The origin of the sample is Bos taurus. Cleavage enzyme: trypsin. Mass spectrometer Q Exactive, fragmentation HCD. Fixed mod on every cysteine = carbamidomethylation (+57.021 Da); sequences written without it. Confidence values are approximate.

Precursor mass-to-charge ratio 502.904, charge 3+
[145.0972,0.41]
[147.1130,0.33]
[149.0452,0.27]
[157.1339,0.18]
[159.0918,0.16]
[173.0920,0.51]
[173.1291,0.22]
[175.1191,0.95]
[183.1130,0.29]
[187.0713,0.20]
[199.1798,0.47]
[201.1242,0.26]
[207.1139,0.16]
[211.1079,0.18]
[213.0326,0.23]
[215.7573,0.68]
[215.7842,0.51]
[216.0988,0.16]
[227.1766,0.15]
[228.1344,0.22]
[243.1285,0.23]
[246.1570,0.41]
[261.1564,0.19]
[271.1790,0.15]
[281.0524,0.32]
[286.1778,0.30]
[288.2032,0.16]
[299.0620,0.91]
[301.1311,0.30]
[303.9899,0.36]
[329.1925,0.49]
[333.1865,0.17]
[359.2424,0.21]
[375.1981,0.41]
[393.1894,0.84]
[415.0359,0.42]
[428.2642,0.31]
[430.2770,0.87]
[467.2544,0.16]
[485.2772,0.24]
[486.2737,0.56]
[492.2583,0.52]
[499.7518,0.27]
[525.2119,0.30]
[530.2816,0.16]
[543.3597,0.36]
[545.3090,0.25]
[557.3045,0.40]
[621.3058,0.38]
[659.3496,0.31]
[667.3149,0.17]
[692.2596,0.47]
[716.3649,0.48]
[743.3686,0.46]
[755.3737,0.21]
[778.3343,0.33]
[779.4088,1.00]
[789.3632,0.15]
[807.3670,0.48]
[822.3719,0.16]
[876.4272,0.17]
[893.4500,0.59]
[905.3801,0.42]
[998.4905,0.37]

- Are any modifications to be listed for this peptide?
  No, none to report.

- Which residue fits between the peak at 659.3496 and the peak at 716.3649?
  The distance between the peaks is 57.0153, which fits the residue mass of glycine (G), 57.0215.

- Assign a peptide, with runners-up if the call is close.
  YHFEDVGGVQEAR
Confidence: 99%
Could also be: -

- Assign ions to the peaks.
  175.1191	y(1)
716.3649	y(7)
692.2596	b(5)
905.3801	b(8)
375.1981	y(3)
246.1570	y(2)
659.3496	y(6)
301.1311	b(2)
243.1285	y(4)-H2O++

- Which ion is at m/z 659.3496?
  The ion y(6) gives the peak at m/z 659.3496; it corresponds to the last 6 residues (GVQEAR), charge 1+.

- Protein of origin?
  Ran guanine nucleotide release factor (RANGRF, Q32PE2), residues 66 to 78.

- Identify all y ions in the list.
  y1, y2, y3, y6 and y7.

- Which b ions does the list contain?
  b2, b5 and b8.